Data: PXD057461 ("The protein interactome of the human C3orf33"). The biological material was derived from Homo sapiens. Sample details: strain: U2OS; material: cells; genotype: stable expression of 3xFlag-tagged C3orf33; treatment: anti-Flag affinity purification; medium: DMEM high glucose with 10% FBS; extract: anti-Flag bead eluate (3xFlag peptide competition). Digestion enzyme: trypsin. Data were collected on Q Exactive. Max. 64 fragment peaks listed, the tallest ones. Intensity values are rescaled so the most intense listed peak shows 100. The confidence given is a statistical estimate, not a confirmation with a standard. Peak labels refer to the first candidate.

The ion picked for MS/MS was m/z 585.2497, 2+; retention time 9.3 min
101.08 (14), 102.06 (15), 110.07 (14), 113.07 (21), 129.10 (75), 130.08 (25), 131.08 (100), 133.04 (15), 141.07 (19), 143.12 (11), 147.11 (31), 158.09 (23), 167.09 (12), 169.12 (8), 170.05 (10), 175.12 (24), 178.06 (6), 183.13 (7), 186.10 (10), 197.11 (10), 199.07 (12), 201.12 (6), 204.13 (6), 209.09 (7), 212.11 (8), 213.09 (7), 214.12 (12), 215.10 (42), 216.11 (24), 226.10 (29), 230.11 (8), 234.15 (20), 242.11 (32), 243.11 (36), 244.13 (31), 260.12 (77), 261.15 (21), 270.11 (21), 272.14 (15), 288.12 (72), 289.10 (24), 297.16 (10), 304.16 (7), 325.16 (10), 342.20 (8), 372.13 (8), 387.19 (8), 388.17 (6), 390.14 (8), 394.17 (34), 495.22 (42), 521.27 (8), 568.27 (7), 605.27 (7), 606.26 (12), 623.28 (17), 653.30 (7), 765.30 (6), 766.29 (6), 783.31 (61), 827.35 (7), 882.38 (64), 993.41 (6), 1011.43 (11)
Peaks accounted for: Imm-E = 102.06 | a1+ = 131.08 | Imm-C(cam) = 133.04 | y1+ = 147.11 | internal QT = 230.11 | y2+ = 234.15 | a2+ = 260.12 | b2-H2O+ = 270.11 | b2+ = 288.12 | internal C[+57.0215]QT-H2O = 372.13 | b3+ = 387.19 | internal VC[+57.0215]Q = 388.17 | internal C[+57.0215]QT = 390.14 | y3+ = 394.17 | y4+ = 495.22 | y5-H2O+ = 605.27 | y5-NH3+ = 606.26 | y5+ = 623.28 | y6-H2O+ = 765.30 | y6-NH3+ = 766.29 | y6+ = 783.31 | y7+ = 882.38 | y8-H2O+ = 993.41 | y8+ = 1011.43
Best candidate: [+57.0215]-TEVC[+57.0215]QTC[+57.0215]SK (probable)
Modifications: carbamidomethylation on the N-terminus, carbamidomethylation on C4 and carbamidomethylation on C7
Chemical formula: C44H76N14O19S2
Share of listed intensity explained: 50%
Bonds covered: 8 of 8
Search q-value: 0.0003
Protein: Pre-mRNA-splicing factor RBM22 (RBM22, Q9NW64)
Protein positions: 68-76
Precursor neutral mass: 1168.485 Da